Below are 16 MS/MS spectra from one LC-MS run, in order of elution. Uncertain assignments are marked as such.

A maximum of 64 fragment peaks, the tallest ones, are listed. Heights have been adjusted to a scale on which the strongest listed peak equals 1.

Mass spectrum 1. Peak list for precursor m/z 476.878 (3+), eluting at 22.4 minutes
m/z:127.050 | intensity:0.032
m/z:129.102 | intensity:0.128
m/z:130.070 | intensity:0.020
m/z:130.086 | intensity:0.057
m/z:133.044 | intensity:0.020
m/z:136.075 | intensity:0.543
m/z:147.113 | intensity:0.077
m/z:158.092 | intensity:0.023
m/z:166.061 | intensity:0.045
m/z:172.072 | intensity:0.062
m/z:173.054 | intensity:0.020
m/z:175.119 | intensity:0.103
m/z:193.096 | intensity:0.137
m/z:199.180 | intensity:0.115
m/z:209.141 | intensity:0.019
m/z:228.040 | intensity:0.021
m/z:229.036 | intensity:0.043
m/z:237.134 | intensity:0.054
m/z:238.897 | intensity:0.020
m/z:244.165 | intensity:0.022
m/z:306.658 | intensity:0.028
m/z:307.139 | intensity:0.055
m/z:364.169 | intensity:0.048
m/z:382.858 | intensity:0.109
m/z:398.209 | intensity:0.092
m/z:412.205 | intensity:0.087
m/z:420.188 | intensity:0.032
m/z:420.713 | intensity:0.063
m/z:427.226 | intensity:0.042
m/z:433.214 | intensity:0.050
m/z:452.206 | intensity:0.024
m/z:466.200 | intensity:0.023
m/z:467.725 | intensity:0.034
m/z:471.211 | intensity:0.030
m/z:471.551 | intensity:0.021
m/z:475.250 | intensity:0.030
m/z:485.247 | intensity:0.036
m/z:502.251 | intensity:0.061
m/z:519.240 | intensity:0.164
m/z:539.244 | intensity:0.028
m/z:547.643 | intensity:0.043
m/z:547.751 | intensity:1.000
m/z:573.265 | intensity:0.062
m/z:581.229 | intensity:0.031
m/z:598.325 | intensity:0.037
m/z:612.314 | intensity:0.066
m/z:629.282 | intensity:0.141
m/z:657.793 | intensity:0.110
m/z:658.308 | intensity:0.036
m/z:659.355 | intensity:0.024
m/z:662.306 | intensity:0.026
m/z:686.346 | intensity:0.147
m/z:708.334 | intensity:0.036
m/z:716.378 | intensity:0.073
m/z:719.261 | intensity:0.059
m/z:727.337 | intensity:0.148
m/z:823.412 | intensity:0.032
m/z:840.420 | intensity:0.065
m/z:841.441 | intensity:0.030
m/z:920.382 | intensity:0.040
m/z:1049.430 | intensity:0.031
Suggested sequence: not identified

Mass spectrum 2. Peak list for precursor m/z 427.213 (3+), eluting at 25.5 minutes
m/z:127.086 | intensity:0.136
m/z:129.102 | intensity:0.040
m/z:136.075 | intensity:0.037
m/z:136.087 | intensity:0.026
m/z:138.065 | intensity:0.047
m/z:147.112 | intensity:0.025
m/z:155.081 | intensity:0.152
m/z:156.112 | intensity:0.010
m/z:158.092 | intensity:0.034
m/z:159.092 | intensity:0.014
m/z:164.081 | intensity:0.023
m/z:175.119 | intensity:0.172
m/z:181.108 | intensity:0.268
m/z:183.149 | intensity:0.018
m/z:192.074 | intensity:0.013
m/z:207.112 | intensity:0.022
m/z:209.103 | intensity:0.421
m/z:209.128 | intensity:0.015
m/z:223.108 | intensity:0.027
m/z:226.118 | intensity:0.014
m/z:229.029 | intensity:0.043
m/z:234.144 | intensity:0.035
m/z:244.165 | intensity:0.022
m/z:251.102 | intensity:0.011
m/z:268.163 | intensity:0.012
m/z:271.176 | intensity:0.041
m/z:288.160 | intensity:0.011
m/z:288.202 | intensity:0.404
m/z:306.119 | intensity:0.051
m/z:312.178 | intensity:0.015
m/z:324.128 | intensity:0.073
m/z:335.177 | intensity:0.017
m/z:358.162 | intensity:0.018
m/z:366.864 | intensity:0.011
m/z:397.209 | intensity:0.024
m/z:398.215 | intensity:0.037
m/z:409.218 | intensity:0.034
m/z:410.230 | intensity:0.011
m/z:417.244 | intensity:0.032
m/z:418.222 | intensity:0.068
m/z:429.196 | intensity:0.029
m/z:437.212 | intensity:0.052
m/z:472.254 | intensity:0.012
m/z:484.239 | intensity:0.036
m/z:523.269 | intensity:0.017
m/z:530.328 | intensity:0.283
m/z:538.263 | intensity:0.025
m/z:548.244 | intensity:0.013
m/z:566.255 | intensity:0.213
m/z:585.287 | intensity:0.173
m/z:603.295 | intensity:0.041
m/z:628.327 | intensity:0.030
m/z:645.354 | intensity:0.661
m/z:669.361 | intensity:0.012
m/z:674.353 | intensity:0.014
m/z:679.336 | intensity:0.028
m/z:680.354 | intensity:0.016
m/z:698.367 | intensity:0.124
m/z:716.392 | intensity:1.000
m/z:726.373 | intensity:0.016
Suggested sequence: no peptide assigned
Several fragments fit a peptide of similar m/z: HADLEIR, 2+, precursor 427.23. Ions: y1 175.119; b2 209.103; y2 288.202; b3 324.128; y3 417.244; b4 437.212; y4 530.328; b5 566.255; y5 645.354; b6 679.336; y6 716.392

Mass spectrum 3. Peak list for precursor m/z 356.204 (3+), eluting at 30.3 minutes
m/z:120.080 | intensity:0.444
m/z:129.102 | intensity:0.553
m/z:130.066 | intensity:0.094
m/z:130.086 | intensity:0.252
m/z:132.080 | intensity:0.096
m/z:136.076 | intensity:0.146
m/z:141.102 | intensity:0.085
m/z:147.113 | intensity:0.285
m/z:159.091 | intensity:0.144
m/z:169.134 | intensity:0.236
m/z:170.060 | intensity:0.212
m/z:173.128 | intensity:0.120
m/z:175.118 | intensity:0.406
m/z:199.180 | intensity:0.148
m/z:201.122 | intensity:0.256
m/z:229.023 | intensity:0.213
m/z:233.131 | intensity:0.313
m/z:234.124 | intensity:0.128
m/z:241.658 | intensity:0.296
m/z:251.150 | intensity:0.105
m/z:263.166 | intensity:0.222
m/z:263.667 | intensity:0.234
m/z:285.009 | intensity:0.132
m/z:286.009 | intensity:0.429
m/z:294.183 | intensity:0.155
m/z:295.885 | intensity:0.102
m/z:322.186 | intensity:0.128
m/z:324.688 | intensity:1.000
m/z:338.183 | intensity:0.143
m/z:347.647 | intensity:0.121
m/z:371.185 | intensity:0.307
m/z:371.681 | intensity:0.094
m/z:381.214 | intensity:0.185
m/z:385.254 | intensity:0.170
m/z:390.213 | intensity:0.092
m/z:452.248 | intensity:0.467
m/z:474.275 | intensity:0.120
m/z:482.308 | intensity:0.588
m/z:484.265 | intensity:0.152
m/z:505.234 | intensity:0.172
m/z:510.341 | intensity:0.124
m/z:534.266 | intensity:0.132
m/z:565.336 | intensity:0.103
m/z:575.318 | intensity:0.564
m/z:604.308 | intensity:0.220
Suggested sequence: VILHVDQSR
Conf.: 90%
Modifications: none | Molecular formula: C46H79N15O14 | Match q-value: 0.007 | Taxon: Homo sapiens | Stretches of unproven order: Q7-S8
Identified fragments: y1 175.118; y6++ 371.185; y5 604.308; y4 505.234; y8++ 484.265; y3 390.213

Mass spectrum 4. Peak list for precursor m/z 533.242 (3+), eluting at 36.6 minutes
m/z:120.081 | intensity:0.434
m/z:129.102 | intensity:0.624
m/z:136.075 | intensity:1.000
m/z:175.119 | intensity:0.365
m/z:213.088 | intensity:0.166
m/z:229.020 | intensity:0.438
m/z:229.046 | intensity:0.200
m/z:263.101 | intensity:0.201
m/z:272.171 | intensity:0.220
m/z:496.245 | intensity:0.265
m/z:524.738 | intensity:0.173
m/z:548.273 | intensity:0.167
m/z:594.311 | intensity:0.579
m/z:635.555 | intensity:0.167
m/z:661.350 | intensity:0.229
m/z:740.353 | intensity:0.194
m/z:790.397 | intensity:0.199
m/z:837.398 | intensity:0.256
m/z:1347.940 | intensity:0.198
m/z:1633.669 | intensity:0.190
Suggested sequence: YGEAGEGPGWGGAHPR
Conf.: 90%
Modifications: none | Molecular formula: C70H96N22O22 | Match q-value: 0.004 | Taxon: Homo sapiens | Stretches of unproven order: Y1-E6, G7-W10, G11-H14
Identified fragments: Imm-Y 136.075; y6 594.311; y1 175.119; y10++ 496.245; y2 272.171

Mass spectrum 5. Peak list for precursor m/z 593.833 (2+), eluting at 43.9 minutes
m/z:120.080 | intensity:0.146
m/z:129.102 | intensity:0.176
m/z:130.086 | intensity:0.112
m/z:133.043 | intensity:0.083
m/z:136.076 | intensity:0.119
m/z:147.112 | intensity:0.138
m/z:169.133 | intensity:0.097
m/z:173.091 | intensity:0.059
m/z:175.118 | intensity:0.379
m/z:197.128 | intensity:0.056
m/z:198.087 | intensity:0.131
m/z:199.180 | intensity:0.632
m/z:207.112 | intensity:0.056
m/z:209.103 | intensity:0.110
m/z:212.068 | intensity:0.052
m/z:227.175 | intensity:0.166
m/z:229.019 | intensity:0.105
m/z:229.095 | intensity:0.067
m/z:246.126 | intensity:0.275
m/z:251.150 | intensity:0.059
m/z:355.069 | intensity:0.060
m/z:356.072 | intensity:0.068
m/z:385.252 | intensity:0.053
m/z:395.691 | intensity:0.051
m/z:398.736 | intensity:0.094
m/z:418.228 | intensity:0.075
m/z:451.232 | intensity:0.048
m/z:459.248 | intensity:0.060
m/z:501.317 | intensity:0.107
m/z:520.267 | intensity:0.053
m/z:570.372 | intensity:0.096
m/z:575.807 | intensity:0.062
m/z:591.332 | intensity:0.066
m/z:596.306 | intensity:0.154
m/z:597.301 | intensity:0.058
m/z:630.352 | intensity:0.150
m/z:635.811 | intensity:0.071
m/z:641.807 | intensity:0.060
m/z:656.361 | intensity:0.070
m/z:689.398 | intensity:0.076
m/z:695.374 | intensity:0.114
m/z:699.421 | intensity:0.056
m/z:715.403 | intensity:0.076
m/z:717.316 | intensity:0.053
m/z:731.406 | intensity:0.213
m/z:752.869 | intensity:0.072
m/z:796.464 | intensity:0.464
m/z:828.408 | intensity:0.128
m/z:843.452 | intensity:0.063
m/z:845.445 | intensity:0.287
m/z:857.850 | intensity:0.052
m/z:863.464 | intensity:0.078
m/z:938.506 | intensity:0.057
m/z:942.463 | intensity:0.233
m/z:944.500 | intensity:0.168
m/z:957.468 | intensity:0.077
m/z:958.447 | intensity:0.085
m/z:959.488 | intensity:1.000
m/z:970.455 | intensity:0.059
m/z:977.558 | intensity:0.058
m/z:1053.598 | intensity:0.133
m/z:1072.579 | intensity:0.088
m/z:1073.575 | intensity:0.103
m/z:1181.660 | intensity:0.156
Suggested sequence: unknown

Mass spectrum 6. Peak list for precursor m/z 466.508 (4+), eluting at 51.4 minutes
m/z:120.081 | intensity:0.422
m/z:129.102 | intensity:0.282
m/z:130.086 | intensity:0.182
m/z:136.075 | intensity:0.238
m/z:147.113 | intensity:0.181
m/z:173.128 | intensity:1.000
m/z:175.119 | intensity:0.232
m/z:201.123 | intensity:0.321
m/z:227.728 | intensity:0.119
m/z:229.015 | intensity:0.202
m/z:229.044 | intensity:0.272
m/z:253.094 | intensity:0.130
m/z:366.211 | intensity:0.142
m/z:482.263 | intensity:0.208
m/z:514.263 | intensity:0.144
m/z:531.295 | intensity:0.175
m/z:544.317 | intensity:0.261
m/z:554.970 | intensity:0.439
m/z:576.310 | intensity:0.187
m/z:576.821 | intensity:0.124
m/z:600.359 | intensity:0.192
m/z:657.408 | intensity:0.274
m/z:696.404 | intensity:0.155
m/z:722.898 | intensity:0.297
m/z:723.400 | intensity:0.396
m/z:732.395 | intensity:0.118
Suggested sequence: SLAFHRPPYHLLQQR
Conf.: 90%
Modifications: none | Molecular formula: C86H131N27O20 | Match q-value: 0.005 | Taxon: Homo sapiens | Stretches of unproven order: S1-L2, H5-R6, P7-H10, L12-Q14
Identified fragments: a2 173.128; y13+++ 554.970; Imm-F 120.081; y11++ 13C 723.400; b2 201.123; y11++ 722.898; y5 657.408; y4 544.317; Imm-Y 136.075; y1 175.119; y11+++ 482.263; y9++ 576.310; y12+++ 531.295

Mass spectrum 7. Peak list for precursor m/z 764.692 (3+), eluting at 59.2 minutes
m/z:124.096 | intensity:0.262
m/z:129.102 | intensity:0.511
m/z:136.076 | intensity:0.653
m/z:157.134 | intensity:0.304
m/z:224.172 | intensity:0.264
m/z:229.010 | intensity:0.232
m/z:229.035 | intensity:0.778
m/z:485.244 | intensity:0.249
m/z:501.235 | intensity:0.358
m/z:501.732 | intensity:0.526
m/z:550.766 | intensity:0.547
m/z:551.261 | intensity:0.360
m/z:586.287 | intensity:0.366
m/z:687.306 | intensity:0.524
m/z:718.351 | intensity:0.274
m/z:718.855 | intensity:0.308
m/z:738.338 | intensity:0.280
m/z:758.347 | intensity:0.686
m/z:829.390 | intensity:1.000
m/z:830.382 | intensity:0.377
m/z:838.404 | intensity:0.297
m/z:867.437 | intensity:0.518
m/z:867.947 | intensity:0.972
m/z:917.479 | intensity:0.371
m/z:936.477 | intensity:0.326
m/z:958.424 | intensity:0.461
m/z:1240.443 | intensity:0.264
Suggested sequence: LALKKEEEDDYEAASDFYR
Conf.: 90%
Modifications: none | Molecular formula: C101H150N24O37 | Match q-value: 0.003 | Taxon: Homo sapiens | Stretches of unproven order: L1-D10, S15-D16, F17-R19
Identified fragments: y7 829.390; y6 758.347; Imm-Y 136.076; y5 687.306; y8 958.424; b10++ 586.287; a2 157.134; b15-NH3++ 838.404; y3 485.244

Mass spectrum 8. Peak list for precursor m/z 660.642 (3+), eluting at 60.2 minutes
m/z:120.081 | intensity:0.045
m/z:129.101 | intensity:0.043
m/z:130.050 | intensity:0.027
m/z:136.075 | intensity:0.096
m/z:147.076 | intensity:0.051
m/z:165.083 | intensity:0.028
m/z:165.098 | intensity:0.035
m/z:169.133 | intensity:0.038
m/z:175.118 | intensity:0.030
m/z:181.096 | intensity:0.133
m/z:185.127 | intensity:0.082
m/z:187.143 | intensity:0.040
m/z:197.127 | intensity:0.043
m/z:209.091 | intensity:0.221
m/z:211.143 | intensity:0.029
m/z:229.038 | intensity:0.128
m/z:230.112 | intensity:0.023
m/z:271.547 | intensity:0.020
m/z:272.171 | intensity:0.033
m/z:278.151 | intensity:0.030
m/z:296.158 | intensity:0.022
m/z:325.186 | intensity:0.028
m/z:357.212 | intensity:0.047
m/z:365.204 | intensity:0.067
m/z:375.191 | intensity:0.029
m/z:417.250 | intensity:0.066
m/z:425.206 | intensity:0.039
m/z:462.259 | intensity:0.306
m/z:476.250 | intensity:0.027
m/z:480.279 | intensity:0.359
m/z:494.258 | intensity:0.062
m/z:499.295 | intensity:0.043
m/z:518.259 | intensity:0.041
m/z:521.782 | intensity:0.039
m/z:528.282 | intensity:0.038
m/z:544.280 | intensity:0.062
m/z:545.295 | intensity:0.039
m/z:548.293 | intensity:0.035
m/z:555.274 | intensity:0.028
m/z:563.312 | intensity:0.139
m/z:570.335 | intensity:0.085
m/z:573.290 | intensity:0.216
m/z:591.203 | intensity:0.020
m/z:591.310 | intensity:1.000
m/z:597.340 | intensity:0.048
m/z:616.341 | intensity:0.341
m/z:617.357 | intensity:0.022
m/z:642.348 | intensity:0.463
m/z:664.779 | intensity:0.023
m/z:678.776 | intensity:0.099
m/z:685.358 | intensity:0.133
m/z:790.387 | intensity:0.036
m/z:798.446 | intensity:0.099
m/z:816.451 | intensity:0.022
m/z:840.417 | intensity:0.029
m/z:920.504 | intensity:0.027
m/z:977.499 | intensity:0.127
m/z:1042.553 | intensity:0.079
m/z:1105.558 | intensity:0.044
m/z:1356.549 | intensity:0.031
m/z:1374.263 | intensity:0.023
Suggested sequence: not identified

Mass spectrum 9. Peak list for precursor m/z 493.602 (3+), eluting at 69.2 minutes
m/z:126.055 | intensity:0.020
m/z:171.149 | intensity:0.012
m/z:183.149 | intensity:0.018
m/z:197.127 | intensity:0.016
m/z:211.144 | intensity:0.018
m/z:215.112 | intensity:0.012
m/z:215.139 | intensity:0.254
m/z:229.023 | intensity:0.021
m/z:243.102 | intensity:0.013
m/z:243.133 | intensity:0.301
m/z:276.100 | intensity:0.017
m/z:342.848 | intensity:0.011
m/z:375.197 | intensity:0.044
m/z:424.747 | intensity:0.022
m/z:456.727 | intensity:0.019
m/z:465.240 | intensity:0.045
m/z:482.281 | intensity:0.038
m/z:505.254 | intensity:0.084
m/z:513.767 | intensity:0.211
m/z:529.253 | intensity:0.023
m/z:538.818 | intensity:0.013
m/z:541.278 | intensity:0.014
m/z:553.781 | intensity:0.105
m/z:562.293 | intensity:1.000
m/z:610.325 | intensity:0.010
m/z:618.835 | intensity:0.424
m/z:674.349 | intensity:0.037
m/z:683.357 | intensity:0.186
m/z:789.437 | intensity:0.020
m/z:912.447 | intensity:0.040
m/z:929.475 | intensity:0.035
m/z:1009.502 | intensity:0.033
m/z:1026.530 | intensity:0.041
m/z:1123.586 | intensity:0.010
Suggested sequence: unidentified

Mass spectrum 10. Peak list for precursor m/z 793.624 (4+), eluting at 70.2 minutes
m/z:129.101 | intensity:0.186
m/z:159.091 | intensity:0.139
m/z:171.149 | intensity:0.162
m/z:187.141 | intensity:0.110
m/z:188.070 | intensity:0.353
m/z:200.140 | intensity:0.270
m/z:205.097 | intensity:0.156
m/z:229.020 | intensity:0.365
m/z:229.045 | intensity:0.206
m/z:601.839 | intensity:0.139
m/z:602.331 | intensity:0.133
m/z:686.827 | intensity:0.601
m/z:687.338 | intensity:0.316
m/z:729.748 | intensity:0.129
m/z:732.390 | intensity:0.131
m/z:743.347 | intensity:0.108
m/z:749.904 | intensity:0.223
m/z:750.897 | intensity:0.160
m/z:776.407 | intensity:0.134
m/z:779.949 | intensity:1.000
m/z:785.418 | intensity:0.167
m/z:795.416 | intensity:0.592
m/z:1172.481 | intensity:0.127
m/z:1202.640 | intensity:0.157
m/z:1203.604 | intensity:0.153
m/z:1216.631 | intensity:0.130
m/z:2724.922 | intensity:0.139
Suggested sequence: no confident match

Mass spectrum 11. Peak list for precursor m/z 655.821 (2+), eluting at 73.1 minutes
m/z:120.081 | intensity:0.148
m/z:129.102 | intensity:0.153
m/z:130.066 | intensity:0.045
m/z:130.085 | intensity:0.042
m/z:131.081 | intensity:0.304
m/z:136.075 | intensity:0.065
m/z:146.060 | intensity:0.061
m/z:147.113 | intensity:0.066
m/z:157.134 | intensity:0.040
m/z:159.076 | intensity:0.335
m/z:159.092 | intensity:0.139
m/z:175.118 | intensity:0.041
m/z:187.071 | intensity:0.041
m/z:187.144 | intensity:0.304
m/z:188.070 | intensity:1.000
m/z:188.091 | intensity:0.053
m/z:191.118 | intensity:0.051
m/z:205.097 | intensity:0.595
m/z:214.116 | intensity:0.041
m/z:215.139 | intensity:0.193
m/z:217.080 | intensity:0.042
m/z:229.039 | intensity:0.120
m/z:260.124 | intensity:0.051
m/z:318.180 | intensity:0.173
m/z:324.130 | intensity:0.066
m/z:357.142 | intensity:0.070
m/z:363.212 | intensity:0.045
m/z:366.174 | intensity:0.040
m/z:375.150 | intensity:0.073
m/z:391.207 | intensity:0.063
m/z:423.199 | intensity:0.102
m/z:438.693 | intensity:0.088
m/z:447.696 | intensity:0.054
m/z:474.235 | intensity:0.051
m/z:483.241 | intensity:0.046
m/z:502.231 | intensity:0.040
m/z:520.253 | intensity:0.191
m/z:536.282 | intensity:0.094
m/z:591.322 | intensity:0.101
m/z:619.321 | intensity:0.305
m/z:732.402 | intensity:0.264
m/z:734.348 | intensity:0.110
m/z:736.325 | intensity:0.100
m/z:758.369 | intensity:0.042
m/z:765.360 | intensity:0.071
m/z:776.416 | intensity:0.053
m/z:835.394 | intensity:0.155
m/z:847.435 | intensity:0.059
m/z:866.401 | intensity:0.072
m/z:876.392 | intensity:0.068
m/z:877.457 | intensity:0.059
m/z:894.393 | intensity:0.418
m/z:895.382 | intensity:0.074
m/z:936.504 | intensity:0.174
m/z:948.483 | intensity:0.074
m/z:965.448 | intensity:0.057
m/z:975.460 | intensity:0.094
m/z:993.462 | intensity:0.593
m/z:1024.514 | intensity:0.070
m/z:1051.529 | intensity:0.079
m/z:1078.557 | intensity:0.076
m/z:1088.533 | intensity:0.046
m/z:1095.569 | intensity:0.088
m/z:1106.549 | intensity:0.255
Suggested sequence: not identified

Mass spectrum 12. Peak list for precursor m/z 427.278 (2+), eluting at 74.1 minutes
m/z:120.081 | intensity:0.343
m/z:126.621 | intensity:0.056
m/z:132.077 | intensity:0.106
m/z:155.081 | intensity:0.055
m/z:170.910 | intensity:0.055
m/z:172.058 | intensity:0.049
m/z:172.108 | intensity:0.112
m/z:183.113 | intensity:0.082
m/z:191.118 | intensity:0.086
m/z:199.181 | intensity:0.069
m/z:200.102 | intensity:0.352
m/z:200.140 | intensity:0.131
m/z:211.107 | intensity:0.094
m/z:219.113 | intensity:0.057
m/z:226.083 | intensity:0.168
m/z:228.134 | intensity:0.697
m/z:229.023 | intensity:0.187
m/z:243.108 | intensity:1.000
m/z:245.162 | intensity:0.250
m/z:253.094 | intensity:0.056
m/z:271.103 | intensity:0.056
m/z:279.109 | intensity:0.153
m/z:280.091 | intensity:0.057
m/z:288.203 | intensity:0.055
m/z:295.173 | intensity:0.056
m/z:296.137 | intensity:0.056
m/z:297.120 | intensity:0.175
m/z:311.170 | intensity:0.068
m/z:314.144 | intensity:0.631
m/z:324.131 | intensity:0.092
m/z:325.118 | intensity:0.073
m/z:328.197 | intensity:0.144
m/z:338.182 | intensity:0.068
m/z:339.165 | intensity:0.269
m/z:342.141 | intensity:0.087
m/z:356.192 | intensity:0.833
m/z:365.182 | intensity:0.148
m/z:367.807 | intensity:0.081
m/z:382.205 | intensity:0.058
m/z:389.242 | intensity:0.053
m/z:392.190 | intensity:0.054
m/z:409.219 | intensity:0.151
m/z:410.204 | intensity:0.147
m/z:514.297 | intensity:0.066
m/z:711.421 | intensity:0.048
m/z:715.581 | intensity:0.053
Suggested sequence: unknown

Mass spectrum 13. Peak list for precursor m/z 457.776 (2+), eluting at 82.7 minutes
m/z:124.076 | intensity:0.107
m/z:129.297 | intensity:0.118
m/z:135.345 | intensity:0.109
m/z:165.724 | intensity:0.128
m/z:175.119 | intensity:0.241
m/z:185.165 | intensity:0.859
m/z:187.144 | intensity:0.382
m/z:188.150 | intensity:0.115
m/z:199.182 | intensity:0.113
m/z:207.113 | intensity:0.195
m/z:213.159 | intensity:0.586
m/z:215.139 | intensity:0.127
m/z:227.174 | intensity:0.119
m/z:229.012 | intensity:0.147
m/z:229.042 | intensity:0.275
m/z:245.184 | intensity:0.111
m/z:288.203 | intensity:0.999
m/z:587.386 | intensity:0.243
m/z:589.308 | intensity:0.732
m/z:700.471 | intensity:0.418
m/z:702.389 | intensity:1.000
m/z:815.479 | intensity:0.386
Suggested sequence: VLIWDIR
Conf.: 90%
Modifications: none | Molecular formula: C44H71N11O10 | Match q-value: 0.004 | Taxon: Homo sapiens | Stretches of unproven order: W4-D5
Identified fragments: y5 702.389; y2 288.203; a2 185.165; y4 589.308; b2 213.159; y6 815.479; y1 175.119; internal LI 227.174; internal LI-CO 199.182

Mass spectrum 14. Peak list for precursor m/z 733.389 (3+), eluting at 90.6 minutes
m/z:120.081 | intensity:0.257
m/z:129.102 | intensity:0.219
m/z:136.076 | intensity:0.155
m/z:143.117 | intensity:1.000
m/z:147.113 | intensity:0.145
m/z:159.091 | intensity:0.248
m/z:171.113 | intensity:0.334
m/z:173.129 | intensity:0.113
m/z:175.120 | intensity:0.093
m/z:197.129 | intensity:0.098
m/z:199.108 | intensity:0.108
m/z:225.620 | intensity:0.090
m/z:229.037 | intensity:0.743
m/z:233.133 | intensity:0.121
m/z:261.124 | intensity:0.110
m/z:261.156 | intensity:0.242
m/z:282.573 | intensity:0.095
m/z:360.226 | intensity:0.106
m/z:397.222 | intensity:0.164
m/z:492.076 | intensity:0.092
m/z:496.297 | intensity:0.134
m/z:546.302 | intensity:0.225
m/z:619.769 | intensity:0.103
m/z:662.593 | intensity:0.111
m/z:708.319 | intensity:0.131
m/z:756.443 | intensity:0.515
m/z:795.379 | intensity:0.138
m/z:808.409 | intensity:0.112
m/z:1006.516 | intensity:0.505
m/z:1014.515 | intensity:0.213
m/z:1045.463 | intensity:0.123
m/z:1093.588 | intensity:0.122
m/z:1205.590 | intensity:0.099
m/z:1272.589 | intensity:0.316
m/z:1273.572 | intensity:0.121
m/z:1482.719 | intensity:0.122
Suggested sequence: unidentified

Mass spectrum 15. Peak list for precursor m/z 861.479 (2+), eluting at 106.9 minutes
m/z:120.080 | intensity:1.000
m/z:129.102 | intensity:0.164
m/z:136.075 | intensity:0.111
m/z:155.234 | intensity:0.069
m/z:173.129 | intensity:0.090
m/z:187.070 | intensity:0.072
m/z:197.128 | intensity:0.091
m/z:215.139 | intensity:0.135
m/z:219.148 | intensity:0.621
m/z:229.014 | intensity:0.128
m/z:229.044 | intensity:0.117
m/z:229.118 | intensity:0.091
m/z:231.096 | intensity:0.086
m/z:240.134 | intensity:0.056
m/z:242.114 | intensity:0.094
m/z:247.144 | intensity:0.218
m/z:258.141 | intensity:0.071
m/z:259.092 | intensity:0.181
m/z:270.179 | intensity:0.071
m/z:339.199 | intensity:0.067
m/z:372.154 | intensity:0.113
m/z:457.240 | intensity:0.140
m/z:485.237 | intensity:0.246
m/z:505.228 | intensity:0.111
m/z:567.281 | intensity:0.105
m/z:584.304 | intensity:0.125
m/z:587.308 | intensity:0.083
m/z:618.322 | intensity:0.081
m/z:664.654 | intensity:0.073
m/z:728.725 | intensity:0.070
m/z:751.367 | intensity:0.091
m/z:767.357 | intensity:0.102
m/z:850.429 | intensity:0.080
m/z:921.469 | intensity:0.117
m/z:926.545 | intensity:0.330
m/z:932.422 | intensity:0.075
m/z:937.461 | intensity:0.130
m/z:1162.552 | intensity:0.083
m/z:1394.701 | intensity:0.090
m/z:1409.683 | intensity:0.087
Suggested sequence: no confident match

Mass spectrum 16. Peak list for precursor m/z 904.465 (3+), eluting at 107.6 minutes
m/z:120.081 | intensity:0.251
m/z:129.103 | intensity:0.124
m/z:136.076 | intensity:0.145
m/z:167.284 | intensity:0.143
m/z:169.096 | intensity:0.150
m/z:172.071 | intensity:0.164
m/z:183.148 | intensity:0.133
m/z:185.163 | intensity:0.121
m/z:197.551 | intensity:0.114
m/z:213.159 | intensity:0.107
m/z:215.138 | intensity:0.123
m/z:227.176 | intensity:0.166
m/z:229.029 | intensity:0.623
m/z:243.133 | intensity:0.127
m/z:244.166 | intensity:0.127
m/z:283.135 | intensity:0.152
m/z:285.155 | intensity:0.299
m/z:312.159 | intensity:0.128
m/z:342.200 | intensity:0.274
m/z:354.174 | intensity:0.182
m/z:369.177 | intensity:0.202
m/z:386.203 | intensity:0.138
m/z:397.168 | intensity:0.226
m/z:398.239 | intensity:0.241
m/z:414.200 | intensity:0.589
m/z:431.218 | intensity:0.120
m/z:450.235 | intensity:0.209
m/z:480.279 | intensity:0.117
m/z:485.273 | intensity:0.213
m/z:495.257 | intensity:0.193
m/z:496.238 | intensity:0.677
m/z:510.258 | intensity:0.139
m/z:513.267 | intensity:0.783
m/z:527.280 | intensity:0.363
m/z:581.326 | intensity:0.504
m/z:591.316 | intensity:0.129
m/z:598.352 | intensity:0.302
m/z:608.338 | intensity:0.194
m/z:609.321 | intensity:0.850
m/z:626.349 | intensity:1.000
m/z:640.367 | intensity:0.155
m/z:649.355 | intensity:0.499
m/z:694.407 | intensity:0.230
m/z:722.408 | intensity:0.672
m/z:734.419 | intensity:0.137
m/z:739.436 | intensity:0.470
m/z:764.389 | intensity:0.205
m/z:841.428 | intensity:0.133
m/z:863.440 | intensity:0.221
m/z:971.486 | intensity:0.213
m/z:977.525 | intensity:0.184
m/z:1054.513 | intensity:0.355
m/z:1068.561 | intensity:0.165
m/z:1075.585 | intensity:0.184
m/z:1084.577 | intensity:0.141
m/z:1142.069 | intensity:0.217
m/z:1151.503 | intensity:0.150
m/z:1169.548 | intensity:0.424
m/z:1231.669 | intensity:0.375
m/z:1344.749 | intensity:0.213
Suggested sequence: DFVDHIDLVDPVDGVVLVDPEYLK
Conf.: 90%
Modifications: none | Molecular formula: C125H191N27O40 | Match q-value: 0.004 | Taxon: Homo sapiens | Stretches of unproven order: D1-V9, P11-D13, G14-V15, V16-L17, P20-K24
Identified fragments: y5 649.355; b10 1169.548; y11 1231.669; b9 1054.513; Imm-F 120.081; y7 863.440; y6 764.389; y9 1075.585; Imm-Y 136.076; y1-H2O 129.103

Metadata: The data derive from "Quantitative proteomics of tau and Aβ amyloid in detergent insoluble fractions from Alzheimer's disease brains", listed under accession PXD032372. Sample: Homo sapiens. Conditions of this sample: material: frontal cortex; clinical group: Alzheimer's disease. Cleavage enzyme: trypsin. Instrument used: Orbitrap Eclipse. Fragmentation used: HCD.